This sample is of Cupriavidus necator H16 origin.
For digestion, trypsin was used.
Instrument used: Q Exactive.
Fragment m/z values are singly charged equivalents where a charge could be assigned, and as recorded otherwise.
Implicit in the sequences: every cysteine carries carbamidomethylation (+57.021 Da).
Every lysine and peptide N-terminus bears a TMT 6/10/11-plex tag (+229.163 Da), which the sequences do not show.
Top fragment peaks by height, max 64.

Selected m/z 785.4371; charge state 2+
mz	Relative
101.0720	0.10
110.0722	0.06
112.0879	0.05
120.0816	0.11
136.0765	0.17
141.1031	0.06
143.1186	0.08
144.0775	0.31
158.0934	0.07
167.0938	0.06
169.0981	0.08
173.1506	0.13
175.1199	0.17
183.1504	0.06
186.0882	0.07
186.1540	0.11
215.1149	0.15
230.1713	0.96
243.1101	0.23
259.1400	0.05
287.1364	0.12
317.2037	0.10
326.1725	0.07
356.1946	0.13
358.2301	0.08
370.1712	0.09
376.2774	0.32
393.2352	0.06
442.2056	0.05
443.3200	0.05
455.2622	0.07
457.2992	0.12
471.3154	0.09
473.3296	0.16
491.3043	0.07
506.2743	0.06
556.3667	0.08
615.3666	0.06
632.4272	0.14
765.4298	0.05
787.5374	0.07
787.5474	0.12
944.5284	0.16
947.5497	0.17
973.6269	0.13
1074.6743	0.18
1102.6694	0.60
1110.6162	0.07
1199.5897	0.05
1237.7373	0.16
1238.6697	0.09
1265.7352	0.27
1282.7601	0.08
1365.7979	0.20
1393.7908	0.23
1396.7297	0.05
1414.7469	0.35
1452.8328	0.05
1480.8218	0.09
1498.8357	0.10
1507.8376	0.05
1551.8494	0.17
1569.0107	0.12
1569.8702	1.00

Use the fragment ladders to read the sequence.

Taking the precursor at m/z 785.4371 with its charge of 2+, we get a neutral mass of 1568.860 Da.

b-ion series, N-terminus onward, starting at 1.007 (a proton):
b1 317.2037: +316.1964 = S with the terminal +229.16
b3 787.5474: +470.3437 = possibly K(+229.16) + L/I
b4 973.6269: +186.0795 = W
b5 1102.6694: +129.0425 = E
b6 1265.7352: +163.0658 = Y
b7 1393.7908: +128.0556 = Q
b8 1480.8218: +87.0310 = S
End of the b ladder to MH+ - H2O: 71.03 = A

Partial sequence: S{470.3437}WEYQSA.

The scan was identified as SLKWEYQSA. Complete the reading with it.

Gap 470.3437 -> LK[TMT6plex] (470.342)
Whole peptide: calculated 1568.860 Da, measured 1568.860.

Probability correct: 0.99
Assigned peaks:
immonium Q: 101.07
immonium Y: 136.08
tag ion: 230.17
y3-H2O: 287.14
b1: 317.20
b3: 787.55
b4: 973.63
a5: 1074.67
b5: 1102.67
a6: 1237.74
b6: 1265.74
a7: 1365.80
b7: 1393.79
a8: 1452.83
b8: 1480.82
prec: 1569.87